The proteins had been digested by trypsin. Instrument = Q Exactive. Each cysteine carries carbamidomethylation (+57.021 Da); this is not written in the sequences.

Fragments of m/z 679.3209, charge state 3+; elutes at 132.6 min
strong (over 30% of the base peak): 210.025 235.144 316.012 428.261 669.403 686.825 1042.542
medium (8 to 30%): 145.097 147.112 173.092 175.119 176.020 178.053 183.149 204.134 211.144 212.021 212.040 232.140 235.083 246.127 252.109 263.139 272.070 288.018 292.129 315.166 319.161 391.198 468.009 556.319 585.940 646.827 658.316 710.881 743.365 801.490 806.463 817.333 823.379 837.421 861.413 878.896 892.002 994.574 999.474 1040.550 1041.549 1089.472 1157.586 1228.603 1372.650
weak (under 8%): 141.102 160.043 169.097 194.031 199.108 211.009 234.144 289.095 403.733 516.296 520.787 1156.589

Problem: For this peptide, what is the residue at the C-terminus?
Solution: That is arginine (R).

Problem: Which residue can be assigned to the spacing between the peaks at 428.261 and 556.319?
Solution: They sit 128.058 apart, and that matches glutamine (Q) (residue mass 128.059).

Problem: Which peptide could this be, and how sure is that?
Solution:
1. VYQCIGCDSFHLQPVGR - 99%

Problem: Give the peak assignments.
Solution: 175.119: y1; 232.140: y2; 428.261: y4; 556.319: y5; 669.403: y6; 806.463: y7; 403.733: y7++; 520.787: y9++; 658.316: y11++; 1372.650: y12; 686.825: y12++; 743.365: y13++; 823.379: y14++; 263.139: b2; 391.198: b3; 878.896: y15-NH3++; 235.144: a2

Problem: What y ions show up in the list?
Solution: y1, y2, y4, y5, y6, y7, y9, y11, y12, y13 and y14.